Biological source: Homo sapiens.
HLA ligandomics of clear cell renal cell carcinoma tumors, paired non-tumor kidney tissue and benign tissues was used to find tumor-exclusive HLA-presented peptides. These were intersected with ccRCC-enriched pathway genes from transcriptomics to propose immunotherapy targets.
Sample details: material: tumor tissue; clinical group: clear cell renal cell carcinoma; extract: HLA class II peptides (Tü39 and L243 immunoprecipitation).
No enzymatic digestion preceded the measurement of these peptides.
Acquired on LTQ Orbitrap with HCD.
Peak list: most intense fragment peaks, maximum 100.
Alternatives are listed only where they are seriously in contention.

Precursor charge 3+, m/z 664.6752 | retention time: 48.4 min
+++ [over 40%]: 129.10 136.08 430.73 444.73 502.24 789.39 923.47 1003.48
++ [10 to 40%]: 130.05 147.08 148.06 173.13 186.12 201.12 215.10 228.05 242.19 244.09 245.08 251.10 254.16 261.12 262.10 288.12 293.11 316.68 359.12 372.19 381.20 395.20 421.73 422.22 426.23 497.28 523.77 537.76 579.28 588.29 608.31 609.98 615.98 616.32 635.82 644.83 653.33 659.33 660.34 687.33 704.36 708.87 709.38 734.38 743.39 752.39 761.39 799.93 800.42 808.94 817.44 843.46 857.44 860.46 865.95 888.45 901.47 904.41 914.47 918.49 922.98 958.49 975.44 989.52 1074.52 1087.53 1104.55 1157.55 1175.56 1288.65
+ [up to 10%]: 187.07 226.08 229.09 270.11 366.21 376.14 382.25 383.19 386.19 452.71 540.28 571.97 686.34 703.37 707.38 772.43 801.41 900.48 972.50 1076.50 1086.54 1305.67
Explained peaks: 817.44 -> y7, 918.49 -> y8 +T, 989.52 -> y9 +A, 497.28 -> b5, 660.34 -> b6 +Y, 789.39 -> b7 +E, 904.41 -> b8 +D, 1003.48 -> b9 +V, 1074.52 -> b10 +A, 1175.56 -> b11 +T, 383.19 -> y4-H2O, 540.28 -> y5-NH3, 800.42 -> y7-NH3, 900.48 -> y8-H2O, 901.47 -> y8-NH3, 972.50 -> y9-NH3, 1157.55 -> b11-H2O, 761.39 -> a7, 136.08 -> imm(Y)
Rank 1: ATLPNYEDVATFLRVDPA
Match probability: 90%
Elemental formula: C90H138N22O29 | Mass error: +1.9 ppm | From protein: U5 small nuclear ribonucleoprotein 200 kDa helicase (SNRNP200, O75643) | Location: 653-670 | Protein's organism: Homo sapiens | Precursor neutral mass: 1991.004 Da